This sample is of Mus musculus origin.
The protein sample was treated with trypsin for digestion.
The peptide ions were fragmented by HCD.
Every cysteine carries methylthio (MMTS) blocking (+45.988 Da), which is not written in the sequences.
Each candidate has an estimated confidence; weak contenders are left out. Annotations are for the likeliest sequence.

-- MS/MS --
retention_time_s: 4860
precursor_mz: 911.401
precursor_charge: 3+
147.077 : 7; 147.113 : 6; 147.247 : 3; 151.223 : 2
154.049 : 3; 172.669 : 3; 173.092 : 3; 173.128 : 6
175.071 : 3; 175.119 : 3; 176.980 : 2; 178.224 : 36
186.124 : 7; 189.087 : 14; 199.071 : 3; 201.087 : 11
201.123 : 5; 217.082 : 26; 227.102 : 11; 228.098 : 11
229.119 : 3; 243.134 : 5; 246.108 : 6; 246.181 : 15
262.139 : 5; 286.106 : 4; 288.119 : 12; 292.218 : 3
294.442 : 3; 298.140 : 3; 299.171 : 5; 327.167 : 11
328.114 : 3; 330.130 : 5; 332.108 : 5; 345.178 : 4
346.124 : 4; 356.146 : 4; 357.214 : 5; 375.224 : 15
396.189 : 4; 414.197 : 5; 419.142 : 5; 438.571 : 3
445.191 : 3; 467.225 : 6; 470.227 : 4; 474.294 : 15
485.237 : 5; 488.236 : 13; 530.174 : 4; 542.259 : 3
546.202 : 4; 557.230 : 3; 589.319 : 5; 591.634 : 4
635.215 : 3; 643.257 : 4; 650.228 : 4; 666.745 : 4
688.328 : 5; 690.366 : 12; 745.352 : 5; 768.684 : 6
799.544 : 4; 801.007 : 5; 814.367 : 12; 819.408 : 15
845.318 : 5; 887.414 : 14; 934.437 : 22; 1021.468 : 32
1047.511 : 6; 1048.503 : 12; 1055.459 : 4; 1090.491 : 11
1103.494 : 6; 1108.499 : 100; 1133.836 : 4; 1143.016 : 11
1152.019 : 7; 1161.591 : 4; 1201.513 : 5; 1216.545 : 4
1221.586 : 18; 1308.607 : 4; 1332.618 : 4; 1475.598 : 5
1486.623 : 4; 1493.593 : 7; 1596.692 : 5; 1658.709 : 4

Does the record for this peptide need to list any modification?
The answer is no.

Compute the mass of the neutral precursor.
M = (m/z − 1.00728) × 3 = 2731.181 Da.

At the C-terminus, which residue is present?
It is lysine (K).

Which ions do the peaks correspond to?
[(147.077, "internal-SS-CO"), (147.113, "y1"), (173.128, "internal-TV-CO"), (175.071, "internal-SS"), (189.087, "internal-SE-CO"), (199.071, "internal-SE-H2O"), (201.123, "internal-TV"), (217.082, "internal-SE"), (228.098, "b3-H2O"), (229.119, "internal-VE"), (246.108, "b3"), (246.181, "y2"), (327.167, "b4-H2O"), (328.114, "internal-DET-H2O"), (332.108, "internal-SED"), (345.178, "b4"), (346.124, "internal-DET"), (357.214, "y3-H2O"), (375.224, "y3"), (414.197, "b5-H2O"), (419.142, "internal-SSED"), (445.191, "internal-ETDV"), (474.294, "y4"), (485.237, "b6-H2O"), (542.259, "b7-H2O"), (589.319, "y5"), (688.328, "b8"), (690.366, "y6"), (745.352, "b9"), (814.367, "b10-H2O"), (819.408, "y7"), (934.437, "y8"), (1021.468, "y9"), (1090.491, "y10-H2O"), (1108.499, "y10"), (1221.586, "y11"), (1308.607, "y12"), (1493.593, "b17-H2O")]

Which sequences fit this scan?
SGTVSAGQGSSSSEDSSISSDETDVEVK
Confidence: 99%

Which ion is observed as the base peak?
m/z 1108.499 corresponds to y10, i.e. the last 10 residues (SSDETDVEVK), charge 1+.

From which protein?
Treacle protein (Tcof1, O08784), residues 186 to 213.

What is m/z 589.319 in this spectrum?
The peak at m/z 589.319 comes from y5, that is, the last 5 residues (DVEVK), charge 1+.

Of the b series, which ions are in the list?
b3, b4, b8 and b9.